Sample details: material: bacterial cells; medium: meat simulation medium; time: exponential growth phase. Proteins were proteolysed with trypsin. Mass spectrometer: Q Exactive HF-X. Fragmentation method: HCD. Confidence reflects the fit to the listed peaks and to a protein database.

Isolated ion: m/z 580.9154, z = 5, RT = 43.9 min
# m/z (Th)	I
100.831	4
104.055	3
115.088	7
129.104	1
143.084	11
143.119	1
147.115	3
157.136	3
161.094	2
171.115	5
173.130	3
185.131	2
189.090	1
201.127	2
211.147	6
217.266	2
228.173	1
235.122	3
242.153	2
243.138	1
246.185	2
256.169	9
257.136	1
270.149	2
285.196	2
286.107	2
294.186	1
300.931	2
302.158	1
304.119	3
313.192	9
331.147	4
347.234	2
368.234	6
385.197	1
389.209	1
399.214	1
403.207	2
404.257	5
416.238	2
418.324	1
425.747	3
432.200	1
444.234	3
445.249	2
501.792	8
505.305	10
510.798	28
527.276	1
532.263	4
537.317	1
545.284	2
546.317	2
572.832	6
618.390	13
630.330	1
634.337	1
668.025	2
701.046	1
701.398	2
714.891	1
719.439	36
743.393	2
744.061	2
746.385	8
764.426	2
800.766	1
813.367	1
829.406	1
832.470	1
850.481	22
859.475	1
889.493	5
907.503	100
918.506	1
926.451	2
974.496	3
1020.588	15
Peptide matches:
#1 SLQATGLEVTGIRDVTPVPHN[Deamidated]GC[Carbamidomethyl]RPPK (65%)
#2 none of these (35%)
Labelled peaks:
- 129.104: y1-H2O
- 147.115: y1
- 171.115: y3 2+
- 173.130: a2
- 201.127: b2
- 532.263: y9 2+
- 630.330: y11 2+
- 634.337: y17 3+
- 668.025: y18 3+
- 701.046: y19 3+
- 744.061: y20 3+
- 800.766: y22 3+
- 829.406: y7